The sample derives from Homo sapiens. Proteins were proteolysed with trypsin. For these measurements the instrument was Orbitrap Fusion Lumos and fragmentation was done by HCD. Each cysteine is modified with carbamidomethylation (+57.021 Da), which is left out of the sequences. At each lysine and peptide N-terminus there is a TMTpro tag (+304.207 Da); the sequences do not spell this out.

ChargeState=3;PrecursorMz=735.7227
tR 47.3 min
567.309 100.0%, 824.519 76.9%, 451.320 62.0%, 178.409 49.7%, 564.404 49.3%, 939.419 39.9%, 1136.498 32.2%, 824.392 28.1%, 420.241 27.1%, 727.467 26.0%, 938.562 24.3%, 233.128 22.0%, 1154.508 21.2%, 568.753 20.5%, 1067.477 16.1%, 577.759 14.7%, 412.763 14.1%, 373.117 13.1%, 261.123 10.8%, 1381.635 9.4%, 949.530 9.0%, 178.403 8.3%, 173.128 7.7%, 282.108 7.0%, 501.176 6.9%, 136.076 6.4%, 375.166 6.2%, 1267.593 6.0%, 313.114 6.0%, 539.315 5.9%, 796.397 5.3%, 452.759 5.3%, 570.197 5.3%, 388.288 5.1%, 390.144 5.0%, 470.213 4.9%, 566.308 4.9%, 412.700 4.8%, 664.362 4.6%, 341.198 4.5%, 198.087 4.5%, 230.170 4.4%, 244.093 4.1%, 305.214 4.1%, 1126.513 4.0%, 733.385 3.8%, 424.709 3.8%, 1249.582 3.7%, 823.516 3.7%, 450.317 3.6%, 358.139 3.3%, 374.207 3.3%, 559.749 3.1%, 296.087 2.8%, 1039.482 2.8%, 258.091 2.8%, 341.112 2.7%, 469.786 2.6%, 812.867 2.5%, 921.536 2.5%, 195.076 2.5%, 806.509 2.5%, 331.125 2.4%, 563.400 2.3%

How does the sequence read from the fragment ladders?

The 3+ precursor ion, m/z 735.7227, has neutral mass 2204.146 Da.

Stepping through the y ions from the C-terminus, beginning from water plus a proton (19.018):
y1 451.320: +432.302 = K(+304.21)
y2 564.404: +113.084 = L/I
y3 727.467: +163.063 = Y
y4 824.519: +97.052 = P
y5 938.562: +114.043 = N
MH+ exceeds the last y ion by 1266.59, corresponding to a gap of unknown composition

b ions read from the N-terminal end; the starting point is a proton (1.007):
b1 420.241: +419.234 = D with the terminal +304.21
b2 567.309: +147.068 = F
b3 664.362: +97.053 = P
b4 824.392: +160.030 = C(+57.02)
b5 939.419: +115.027 = D
b6 1067.477: +128.058 = Q
b7 1154.508: +87.031 = S
b8 1267.593: +113.085 = L/I
b9 1381.635: +114.042 = N

Peptide match DFPCDQSINPYLK; calc. mass 2204.143 Da. Telling L from I takes more than these masses.

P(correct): 0.99
Peak assignments: 136.076 (Imm-Y) | 233.128 (internal-PY-CO) | 244.093 (internal-DQ) | 258.091 (internal-PC) | 261.123 (internal-PY) | 305.214 (intact tag) | 313.114 (internal-DQS-H2O) | 331.125 (internal-DQS) | 373.117 (internal-PCD) | 374.207 (internal-PYL) | 375.166 (internal-NPY) | 412.763 (y4++) | 420.241 (b1) | 451.320 (y1) | 469.786 (y5++) | 501.176 (internal-PCDQ) | 539.315 (a2) | 564.404 (y2) | 567.309 (b2) | 664.362 (b3) | 727.467 (y3) | 796.397 (a4) | 806.509 (y4-H2O) | 824.392 (b4) | 824.519 (y4) | 921.536 (y5-NH3) | 938.562 (y5) | 939.419 (b5) | 1039.482 (a6) | 1067.477 (b6) | 1126.513 (a7) | 1136.498 (b7-H2O) | 1154.508 (b7) | 1249.582 (b8-H2O) | 1267.593 (b8) | 1381.635 (b9)